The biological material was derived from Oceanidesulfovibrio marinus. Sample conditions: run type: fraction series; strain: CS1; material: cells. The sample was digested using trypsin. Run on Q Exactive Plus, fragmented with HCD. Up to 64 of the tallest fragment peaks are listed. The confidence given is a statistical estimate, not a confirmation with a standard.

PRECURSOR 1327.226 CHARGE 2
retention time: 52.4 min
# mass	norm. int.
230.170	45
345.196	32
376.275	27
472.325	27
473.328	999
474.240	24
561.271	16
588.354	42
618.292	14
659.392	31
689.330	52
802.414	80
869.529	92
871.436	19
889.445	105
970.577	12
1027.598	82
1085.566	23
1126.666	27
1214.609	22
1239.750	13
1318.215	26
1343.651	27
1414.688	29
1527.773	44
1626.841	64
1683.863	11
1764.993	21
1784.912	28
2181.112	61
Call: [TMT6plex]-DESGALSPVEEALVGTPIADPK[TMT6plex]
How sure: near certain, 99%
PTMs: a TMT 6/10/11-plex tag on the N-terminus and a TMT 6/10/11-plex tag on K22; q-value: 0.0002; From protein: Periplasmic [NiFe] hydrogenase large subunit (DQK91_07035, A0A6P1ZIP9); Residues: 497-518; Organism: Oceanidesulfovibrio marinus; Neutral mass: 2652.437 Da
Ions assigned: y1 +K[TMT6plex] at 376.275, y2 +P at 473.328, y3 +D at 588.354, y4 +A at 659.392, y6 +PI at 869.529, y7 +T at 970.577, y8 +G at 1027.598, y9 +V at 1126.666, y10 +L at 1239.750, y15 at 1764.993, b1 +[TMT6plex]-D at 345.196, b2 +E at 474.240, b3 +S at 561.271, b4 +G at 618.292, b5 +A at 689.330, b6 +L at 802.414, b7 +S at 889.445, b9 +PV at 1085.566, b10 +E at 1214.609, b11 +E at 1343.651, b12 +A at 1414.688, b13 +L at 1527.773, b14 +V at 1626.841, b15 +G at 1683.863, b16 +T at 1784.912, b20 at 2181.112, b7-H2O at 871.436, p-H2O 2+ at 1318.215, cleaved tag at 230.170